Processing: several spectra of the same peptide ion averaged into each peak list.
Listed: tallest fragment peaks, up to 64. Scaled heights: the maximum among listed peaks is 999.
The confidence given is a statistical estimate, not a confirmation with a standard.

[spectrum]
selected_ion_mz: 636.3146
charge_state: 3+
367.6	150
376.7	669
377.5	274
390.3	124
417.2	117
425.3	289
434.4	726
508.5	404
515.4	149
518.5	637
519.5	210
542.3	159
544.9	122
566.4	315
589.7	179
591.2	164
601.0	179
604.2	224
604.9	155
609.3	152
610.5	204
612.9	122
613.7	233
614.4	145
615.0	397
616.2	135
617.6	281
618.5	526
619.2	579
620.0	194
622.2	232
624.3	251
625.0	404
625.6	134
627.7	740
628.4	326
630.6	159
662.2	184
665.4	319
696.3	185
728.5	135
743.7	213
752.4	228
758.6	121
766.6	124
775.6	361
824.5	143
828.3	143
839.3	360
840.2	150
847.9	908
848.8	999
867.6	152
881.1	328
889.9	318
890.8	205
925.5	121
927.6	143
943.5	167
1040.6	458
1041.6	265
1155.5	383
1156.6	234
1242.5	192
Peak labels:
- 417.2: y3 +NRK
- 518.5: y4 +T
- 665.4: y5 +F
- 752.4: y6 +S
- 867.6: y7 +D
- 434.4: y7^2+
- 542.3: y9^2+ +TD
- 766.6: y12^2+ +REY
- 847.9: y13^2+ +Y
- 824.5: b6
- 925.5: b7 +T
- 1040.6: b8 +D
- 1155.5: b9 +D
- 1242.5: b10 +S
- 622.2: b10^2+
- 881.1: b14^2+
- 515.4: b4-NH3
- 612.9: b10-H2O^2+
- 630.6: precursor-H2O^3+
- 519.5: y4 13C
- 1041.6: b8 13C
- 1156.6: b9 13C
Peptide call: LVYREYTDDSFTNRK
Chance of being right: 0.99
Modifications: none | Monoisotopic mass: 1905.9221 Da | Explained intensity: 35% | Cleavages seen: 10 of 14 | From protein: Ceruloplasmin (Cp, P13635)

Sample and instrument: Sample species: Rattus norvegicus. How were the ions fragmented? By CID. MS2 resolution: low (0.5 m/z tolerance).